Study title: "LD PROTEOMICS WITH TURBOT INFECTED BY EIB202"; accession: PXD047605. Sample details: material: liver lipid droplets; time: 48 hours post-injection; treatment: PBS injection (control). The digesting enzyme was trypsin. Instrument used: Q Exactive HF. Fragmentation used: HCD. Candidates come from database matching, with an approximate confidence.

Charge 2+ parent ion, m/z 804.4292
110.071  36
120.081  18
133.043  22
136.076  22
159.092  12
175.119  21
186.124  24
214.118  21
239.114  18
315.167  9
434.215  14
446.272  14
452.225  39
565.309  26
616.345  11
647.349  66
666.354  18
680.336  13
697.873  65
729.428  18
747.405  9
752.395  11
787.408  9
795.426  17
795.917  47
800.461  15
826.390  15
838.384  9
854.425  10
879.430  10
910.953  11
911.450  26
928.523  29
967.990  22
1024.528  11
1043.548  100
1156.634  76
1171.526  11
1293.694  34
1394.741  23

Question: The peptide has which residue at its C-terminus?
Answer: R, arginine.

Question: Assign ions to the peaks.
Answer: 110.07 [H immonium] | 175.12 [y(1)] | 186.12 [a(2)] | 214.12 [b(2)] | 239.11 [int TH] | 315.17 [b(3)] | 434.22 [b(4)-H2O] | 452.23 [b(4)] | 565.31 [b(5)] | 616.35 [y(5)] | 647.35 [y(11)²⁺] | 680.34 [b(6)] | 697.87 [y(12)²⁺] | 729.43 [y(6)] | 747.41 [y(13)²⁺] | 795.43 [parent-H2O²⁺] | 795.92 [parent-NH3²⁺] | 800.46 [y(7)] | 879.43 [b(8)] | 928.52 [y(8)] | 1043.55 [y(9)] | 1156.63 [y(10)] | 1293.69 [y(11)] | 1394.74 [y(12)]

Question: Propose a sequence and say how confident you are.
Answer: NVTHIDQALQEALR, 0.99

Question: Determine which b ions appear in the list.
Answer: b2, b3, b4, b5, b6 and b8.

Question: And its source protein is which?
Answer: 2-methoxy-6-polyprenyl-1,4-benzoquinol methylase, mitochondrial (COQ5, A0A6A4SJG8), residues 222 to 235.